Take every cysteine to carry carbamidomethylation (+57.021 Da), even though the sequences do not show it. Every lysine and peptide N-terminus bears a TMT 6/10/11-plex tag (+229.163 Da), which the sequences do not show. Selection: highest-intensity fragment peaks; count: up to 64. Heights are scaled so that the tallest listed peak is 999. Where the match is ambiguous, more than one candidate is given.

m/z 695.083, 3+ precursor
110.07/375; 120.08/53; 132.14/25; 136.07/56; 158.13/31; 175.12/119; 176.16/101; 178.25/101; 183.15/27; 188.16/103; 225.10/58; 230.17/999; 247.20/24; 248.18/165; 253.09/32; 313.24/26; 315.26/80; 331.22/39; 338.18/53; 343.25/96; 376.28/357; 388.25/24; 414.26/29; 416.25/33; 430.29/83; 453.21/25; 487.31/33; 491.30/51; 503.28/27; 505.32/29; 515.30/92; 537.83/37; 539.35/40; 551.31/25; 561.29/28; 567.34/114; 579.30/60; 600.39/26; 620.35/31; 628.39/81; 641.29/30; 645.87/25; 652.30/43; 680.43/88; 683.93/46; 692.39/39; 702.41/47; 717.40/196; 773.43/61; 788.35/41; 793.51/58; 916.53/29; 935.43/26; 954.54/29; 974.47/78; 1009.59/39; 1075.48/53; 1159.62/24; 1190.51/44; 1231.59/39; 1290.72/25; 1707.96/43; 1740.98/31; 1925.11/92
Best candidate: LSHLLSEKPEDK [firm]
Modified residues: only the fixed ones
Molecular formula: C85[13C]12H162N19[15N]3O27
Monoisotopic mass: 2082.2293 Da
Explained intensity: 59%
Cleavages seen: 10 of 11
Protein match: FAST kinase domain-containing protein 4 (TBRG4, Q969Z0)
Protein positions: 107-118
Measured neutral mass: 2082.227 Da
Order taken from the database: S6-E7
Fragment annotation:
intact tag 230.17
immonium H 110.07
y1 376.28
y4 717.40
b3 567.34
b1 343.25
b4 680.43
b2 430.29
a1 315.26
b5 793.51
internal SHL 338.18
y2 491.30
y8 2+ 702.41
b8 2+ 683.93
b11 1707.96
a3 539.35
b7 1009.59
y5 2+ 537.83
y11 1740.98
y3 620.35
y7 2+ 645.87
y7 1290.72
b5-H2O 2+ 388.25

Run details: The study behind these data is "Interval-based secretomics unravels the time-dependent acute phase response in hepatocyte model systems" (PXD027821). The sample is from Homo sapiens. Recorded for this sample: material: secretome (cell culture supernatant). Digestion: trypsin. These spectra were measured on Q Exactive.